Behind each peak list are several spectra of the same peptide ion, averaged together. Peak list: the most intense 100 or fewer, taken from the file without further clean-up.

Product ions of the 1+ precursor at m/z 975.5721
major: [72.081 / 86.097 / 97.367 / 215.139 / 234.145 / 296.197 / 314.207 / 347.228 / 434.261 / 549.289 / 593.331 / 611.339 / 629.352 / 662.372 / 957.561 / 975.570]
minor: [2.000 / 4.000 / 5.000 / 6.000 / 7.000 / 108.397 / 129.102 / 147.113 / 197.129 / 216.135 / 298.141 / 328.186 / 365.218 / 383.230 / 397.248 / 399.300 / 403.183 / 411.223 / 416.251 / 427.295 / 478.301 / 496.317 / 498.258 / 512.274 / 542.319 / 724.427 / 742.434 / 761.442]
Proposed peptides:
- LTVLDSLSK: confident
Mods: none
Elemental formula: C43H78N10O15
Monoisotopic mass: 974.5648 Da
Cleavages seen: 7 of 8
Taxon: Escherichia coli
Residues the ladder does not order: L1-T2
Fragment annotation:
- 72.08: immonium V
- 86.10: immonium L/I
- 129.10: y1-H2O
- 147.11: y1
- 215.14: b2
- 216.14: y2-H2O
- 234.15: y2
- 314.21: b3
- 328.19: internal VLD
- 347.23: y3
- 399.30: a4
- 403.18: internal DSLS
- 416.25: y4-H2O
- 427.30: b4
- 434.26: y4
- 542.32: b5
- 549.29: y5
- 611.34: b6-H2O
- 629.35: b6
- 662.37: y6
- 724.43: b7-H2O
- 742.43: b7
- 761.44: y7
- 957.56: precursor-H2O
- 975.57: precursor

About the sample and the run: Source organism: Escherichia coli. Peptide fragmentation: HCD.